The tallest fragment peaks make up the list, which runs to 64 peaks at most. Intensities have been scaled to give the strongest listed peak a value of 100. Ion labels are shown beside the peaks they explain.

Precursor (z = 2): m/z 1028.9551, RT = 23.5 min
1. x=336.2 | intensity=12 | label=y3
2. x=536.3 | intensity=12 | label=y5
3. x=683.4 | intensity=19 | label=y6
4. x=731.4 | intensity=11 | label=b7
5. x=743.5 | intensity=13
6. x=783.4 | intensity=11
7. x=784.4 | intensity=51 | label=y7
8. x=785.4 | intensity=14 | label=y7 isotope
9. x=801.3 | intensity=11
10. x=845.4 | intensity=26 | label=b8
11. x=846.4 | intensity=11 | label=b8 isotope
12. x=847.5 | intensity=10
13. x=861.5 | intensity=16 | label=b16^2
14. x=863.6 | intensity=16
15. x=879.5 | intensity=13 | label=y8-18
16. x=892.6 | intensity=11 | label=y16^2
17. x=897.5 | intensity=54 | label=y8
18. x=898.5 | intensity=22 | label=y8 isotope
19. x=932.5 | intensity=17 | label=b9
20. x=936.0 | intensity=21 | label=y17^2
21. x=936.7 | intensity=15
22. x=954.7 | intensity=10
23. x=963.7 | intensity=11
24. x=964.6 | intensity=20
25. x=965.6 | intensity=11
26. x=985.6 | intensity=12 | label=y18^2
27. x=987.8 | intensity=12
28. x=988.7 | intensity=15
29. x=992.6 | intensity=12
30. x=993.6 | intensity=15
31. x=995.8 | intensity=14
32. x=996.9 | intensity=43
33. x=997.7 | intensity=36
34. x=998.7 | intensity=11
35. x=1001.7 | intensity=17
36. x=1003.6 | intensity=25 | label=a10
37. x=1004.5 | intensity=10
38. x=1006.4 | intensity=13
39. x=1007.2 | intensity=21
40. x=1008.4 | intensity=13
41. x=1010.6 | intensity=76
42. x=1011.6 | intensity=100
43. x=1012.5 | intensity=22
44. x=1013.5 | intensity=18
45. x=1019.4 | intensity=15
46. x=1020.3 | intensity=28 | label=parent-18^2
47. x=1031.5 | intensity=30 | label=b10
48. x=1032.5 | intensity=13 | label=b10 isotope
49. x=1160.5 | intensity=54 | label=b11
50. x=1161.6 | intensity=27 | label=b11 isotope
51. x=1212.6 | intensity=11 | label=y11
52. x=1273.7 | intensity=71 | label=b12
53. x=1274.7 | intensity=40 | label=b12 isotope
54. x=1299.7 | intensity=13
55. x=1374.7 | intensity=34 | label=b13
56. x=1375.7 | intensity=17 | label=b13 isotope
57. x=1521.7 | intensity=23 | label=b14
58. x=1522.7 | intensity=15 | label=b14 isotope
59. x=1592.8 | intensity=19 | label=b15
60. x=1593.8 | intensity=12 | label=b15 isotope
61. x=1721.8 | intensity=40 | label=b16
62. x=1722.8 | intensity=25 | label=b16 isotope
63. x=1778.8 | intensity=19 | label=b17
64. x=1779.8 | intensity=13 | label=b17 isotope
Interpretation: SVSGRDENSVELTM(ox)AEGPY [99%]
Mods: oxidation on M14; Calculated monoisotopic mass: 2055.9055 Da; Precursor error: -4.8 ppm; Intensity explained: 58%; From protein: Neutral alpha-glucosidase AB (GANAB, Q14697); Position in protein: 129-147; Measured neutral mass: 2055.896 Da; Residues whose order the peaks leave open: G4-E7, P18-Y19

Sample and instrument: Species sampled: Homo sapiens. Experimental condition: strain: MCF-10A; material: cells, GFP-CELF1 immunoprecipitate gel band; genotype: overexpression of GFP-tagged wild-type CELF1; extract: chymotrypsin digest. The digest was prepared with chymotrypsin. Fragment spectra were generated by CID and measured on Orbitrap Fusion Lumos. Fragments were measured at unit resolution, so match them within 0.5 m/z.